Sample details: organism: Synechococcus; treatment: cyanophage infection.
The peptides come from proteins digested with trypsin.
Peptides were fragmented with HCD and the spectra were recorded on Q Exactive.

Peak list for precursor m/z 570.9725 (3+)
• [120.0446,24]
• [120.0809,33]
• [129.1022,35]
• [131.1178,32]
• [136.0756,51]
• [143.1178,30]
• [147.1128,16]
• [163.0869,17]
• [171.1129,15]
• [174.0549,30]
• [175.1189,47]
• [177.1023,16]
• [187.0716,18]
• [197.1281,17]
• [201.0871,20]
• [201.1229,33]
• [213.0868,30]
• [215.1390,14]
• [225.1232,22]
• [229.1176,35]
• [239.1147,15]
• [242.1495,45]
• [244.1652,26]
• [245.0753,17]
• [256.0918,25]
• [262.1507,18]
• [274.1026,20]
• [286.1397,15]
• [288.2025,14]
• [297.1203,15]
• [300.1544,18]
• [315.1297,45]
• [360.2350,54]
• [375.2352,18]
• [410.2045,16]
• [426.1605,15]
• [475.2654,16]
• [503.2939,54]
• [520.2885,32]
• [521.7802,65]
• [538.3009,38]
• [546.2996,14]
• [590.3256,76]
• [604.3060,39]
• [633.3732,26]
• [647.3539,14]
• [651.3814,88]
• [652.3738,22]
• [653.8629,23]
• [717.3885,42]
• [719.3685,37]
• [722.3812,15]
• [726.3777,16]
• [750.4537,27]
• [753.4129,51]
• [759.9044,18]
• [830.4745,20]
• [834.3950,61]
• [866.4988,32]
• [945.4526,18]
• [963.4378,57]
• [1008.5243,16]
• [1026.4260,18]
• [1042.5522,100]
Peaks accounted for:
m/z 175.12: y1
m/z 360.24: y2
m/z 475.27: y3
m/z 604.31: y4
m/z 717.39: y5
m/z 830.47: y6
m/z 1042.55: y8
m/z 521.78: y8^2
m/z 242.15: b2
m/z 726.38: y12-18^2
m/z 225.12: b2-17
m/z 410.20: b4-17
m/z 297.12: int(QGE-18)
m/z 300.15: int(GEI)
m/z 315.13: int(QGE)
Best match: IQQGEIPDILEDK(cam)R, 0.90
Mass error: +0.5 ppm | Backbone bonds with an ion: 8 of 13 | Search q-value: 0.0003 | Stretches of unproven order: I1-Q2, Q3-I6, P7-D8